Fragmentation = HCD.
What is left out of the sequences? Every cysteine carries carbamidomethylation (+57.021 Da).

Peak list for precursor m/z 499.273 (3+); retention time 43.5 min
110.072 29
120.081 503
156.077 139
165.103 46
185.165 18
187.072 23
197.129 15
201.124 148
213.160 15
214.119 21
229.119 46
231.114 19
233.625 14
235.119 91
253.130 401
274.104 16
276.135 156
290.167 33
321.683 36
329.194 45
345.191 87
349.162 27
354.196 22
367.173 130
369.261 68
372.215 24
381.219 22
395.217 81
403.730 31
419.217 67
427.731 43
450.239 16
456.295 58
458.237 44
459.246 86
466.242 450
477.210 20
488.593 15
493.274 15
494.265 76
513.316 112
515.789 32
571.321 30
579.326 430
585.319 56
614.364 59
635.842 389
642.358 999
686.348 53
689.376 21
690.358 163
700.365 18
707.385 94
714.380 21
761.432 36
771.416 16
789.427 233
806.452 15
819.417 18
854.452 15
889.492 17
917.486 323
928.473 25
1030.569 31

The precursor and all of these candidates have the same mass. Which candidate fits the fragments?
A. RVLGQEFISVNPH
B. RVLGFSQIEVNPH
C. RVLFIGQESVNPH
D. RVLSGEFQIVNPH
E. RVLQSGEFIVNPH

Selected: D, RVLSGEFQIVNPH.

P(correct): 99%
Ions assigned: 642.358 = b6, 120.081 = immonium F, 466.242 = y4, 579.326 = y5, 253.130 = y2, 917.486 = b8, 789.427 = b7, 690.358 = y6-NH3, 276.135 = internal FQ, 201.124 = internal LS, 156.077 = y1, 367.173 = y3, 513.316 = b5, 707.385 = y6, 235.119 = y2-H2O, 459.246 = b8^2+, 395.217 = b7^2+, 369.261 = b3, 419.217 = y7-NH3^2+, 614.364 = a6, 456.295 = b4, 427.731 = y7^2+, 321.683 = b6^2+, 761.432 = a7, 290.167 = y5^2+, 515.789 = b9^2+, 1030.569 = b9, 110.072 = immonium H, 349.162 = y3-H2O, 187.072 = internal GE, 354.196 = y6^2+, 214.119 = internal VN, 185.165 = internal VL-CO, 889.492 = a8, 450.239 = b8-H2O^2+, 771.416 = b7-H2O, 274.104 = internal SGE, 854.452 = y7, 493.274 = precursor-H2O^3+, 213.160 = internal VL, 233.625 = y4^2+